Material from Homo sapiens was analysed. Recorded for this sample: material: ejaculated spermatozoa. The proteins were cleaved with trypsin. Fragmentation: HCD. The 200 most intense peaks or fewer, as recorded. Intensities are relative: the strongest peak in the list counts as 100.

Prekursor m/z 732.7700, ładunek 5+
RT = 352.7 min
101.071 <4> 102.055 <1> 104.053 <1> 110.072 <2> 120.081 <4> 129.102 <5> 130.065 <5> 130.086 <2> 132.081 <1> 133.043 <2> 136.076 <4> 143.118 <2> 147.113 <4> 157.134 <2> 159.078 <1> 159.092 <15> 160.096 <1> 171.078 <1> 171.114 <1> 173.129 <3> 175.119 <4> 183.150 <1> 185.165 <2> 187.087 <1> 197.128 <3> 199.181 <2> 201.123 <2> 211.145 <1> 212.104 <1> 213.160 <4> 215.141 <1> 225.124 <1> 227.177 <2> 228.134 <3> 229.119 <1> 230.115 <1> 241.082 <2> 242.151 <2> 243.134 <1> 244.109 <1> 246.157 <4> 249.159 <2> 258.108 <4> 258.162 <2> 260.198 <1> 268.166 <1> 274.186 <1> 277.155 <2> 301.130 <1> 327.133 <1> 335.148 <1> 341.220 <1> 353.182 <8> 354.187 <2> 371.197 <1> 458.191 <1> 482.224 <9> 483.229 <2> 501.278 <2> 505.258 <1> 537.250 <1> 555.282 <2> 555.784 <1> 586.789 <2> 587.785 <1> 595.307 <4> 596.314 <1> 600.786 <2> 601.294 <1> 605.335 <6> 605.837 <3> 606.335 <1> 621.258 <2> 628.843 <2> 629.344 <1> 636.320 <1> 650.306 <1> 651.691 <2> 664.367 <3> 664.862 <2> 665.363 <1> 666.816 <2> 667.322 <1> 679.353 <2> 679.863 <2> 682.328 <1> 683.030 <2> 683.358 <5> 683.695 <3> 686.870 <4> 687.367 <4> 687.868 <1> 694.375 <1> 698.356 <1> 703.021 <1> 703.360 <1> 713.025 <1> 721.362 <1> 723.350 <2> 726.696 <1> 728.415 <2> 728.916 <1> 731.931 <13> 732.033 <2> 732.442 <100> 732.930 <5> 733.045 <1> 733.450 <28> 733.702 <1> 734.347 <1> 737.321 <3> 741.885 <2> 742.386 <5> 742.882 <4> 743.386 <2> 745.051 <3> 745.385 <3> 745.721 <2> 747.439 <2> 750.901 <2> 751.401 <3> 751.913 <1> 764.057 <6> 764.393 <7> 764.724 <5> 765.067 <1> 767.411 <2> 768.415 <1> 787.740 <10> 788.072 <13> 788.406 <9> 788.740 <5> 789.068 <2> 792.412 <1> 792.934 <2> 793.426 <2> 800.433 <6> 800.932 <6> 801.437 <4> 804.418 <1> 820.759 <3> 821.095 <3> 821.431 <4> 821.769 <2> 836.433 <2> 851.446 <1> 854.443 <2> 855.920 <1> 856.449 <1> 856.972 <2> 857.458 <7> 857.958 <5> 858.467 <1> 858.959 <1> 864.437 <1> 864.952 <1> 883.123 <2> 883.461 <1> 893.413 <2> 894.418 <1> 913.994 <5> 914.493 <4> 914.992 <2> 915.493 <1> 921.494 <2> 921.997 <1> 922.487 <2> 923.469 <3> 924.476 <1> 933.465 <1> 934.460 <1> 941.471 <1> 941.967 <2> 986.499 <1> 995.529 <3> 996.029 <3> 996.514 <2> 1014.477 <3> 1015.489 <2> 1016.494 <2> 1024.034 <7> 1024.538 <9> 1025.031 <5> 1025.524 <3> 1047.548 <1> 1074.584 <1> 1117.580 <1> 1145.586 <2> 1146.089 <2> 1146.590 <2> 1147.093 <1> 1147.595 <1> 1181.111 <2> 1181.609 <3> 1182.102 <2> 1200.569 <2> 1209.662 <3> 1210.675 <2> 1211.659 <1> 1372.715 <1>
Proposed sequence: AGLPRGSQSC[Carbamidomethyl]WVAGWGYIEEKAPRPSSILMEAR
P(correct): 99%
Modifications: carbamidomethylation on C10
Calculated mass: 3658.8137 Da
Precursor mass error: -0.0 ppm
From protein: Acrosin (ACR, P10323)
Species: Homo sapiens
Measured neutral mass: 3658.814 Da
What each peak is: W immonium (159.092); y(21)^3 isotope (788.072); y(21)^3 (787.740); y(21)^3 2nd isotope (788.406); y(18)^2 isotope (1024.538); y(18)^2 (1024.034); y(15)^2 (857.458); y(20)^3 isotope (764.393); y(20)^3 (764.057); y(21)^3 3rd isotope (788.740); y(16)^2 (913.994); y(15)^2 isotope (857.958); y(20)^3 2nd isotope (764.724); y(18)^2 2nd isotope (1025.031); y(18)^3 isotope (683.358); y(16)^2 isotope (914.493); y(22)^3 2nd isotope (821.431); y(1) (175.119); y(2) (246.157); Y immonium (136.076); a(2) (101.071); y(22)^3 isotope (821.095); y(17)^2 (995.529); VAG internal (228.134); b(10) (1014.477); y(19)^3 isotope (745.385); y(17)^2 isotope (996.029); y(21)^2 isotope (1181.609); y(18)^3 2nd isotope (683.695); y(12)^2 (664.367); y(19)^3 (745.051); y(18)^2 3rd isotope (1025.524); y(22)^3 (820.759); b(9) (854.443); y(18)^3 (683.030); y(20)^2 isotope (1146.089); b(9)-H2O (836.433); y(16)^2 2nd isotope (914.992); y(11)^2 (628.843); b(10) 2nd isotope (1016.494); y(13)^2 (728.415); b(10) isotope (1015.489); y(19)^3 2nd isotope (745.721); y(20)^2 (1145.586); y(21)^2 2nd isotope (1182.102); C(cam) immonium (133.043); b(3) (242.151); b(8) (767.411); y(14)^2 (792.934); b(11) (1200.569); y(22)^3 3rd isotope (821.769); b(11)^2 (600.786); y(21)^2 (1181.111); y(20)^2 2nd isotope (1146.590); y(15)^2 2nd isotope (858.467); W immonium isotope (160.096); y(11)^2 isotope (629.344); E immonium (102.055); y(16)^2 3rd isotope (915.493); b(12)^2 (650.306); b(11)^2 isotope (601.294); y(13)^2 isotope (728.916); y(20)^2 3rd isotope (1147.093); y(9)-NH3 (986.499); b(8) isotope (768.415); M immonium (104.053); GLP internal (268.166); GWG internal (301.130)